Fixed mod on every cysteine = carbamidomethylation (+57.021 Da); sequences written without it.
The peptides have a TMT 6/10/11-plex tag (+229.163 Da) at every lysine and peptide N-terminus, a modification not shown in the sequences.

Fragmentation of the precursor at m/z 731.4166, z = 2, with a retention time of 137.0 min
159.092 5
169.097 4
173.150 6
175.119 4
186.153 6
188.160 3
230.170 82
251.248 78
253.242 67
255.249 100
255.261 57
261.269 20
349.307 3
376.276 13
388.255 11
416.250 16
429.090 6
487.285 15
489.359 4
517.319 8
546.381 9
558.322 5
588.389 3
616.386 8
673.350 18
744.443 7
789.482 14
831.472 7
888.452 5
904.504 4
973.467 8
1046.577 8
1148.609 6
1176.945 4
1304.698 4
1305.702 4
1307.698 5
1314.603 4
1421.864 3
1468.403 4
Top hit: WAADGWGLK
ID confidence: high
Modified residues: only the fixed ones | Error: +0.3 ppm | Intensity explained: 33% | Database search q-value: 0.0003
Assigned peaks: [(159.092, "immonium W"), (230.170, "whole tag"), (376.276, "y1+"), (388.255, "a1+"), (416.250, "b1+"), (487.285, "b2+"), (489.359, "y2+"), (546.381, "y3+"), (558.322, "b3+"), (673.350, "b4+"), (789.482, "y5+"), (904.504, "y6+"), (973.467, "b7+"), (1046.577, "y8+")]

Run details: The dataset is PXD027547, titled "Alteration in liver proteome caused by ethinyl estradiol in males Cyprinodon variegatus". Biological source: Cyprinodon variegatus. Sample details: run type: fraction series; material: liver; sex: male; TMT mix: 5 ethinyl estradiol 100 ng/L pools and 5 solvent control (DMSO) pools; time: 7 days exposure. Digestion: trypsin. Instrument for these spectra: LTQ Orbitrap Elite.